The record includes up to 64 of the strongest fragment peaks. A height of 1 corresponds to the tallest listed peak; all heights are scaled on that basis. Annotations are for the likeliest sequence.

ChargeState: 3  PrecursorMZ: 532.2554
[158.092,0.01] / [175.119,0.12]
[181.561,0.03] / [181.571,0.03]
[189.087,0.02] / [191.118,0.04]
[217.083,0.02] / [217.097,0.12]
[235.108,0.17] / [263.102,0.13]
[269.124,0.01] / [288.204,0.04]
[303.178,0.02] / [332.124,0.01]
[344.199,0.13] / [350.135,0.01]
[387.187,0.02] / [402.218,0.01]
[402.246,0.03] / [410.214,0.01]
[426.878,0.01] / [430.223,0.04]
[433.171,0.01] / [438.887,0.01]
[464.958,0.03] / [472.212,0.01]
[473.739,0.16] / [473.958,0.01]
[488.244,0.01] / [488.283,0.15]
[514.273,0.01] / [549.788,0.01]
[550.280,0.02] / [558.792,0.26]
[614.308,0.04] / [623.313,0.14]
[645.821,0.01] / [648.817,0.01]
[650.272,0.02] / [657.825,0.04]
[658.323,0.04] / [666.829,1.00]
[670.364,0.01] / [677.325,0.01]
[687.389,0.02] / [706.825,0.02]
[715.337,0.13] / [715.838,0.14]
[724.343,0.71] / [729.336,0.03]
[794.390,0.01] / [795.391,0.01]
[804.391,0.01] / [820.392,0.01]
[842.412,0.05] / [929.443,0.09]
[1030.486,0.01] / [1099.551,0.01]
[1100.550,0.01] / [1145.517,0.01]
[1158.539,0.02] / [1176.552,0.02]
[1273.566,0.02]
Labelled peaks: {"y1 +R": 175.119, "y2 +Q": 303.178, "y3 +V": 402.246, "y5 +RE": 687.389, "y5(2+)": 344.199, "y7(2+) +GD": 430.223, "y8(2+) +S": 473.739, "y9(2+) +K[Acetyl]": 558.792, "y10(2+) +E": 623.313, "y11(2+) +S": 666.829, "y12(2+) +D": 724.343, "b2 +FD": 263.102, "b3 +S": 350.135, "y1-NH3": 158.092, "y5-NH3": 670.364, "y7-NH3": 842.412, "y8-NH3": 929.443, "y9-NH3": 1099.551, "y9-H2O(2+)": 549.788, "y9-NH3(2+)": 550.280, "y10-H2O(2+)": 614.308, "y11-H2O(2+)": 657.825, "y12-H2O(2+)": 715.337, "b3-H2O": 332.124, "a2": 235.108, "internal-SE-CO": 189.087, "internal-SE": 217.083, "internal-SEK[Acetyl]": 387.187, "y11-H2O(2+) 13C": 658.323, "y12-H2O(2+) 13C": 715.838, "y9-NH3 13C": 1100.550}
Proposed peptide: FDSEK[Acetyl]SGDREVQR
How sure: 99%
Modified residues: acetylation on K5; Calculated mass: 1593.7383 Da; Explained intensity: 82%; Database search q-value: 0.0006; Species: Saccharomyces cerevisiae; Neutral mass: 1593.744 Da; Residues whose order the peaks leave open: G7-D8, R9-E10

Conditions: Sample source (organism): Saccharomyces cerevisiae. Experimental condition: material: cells; medium: medium lacking leucine and uracil. The protease here was trypsin. Spectra from Orbitrap Eclipse, fragmentation method HCD.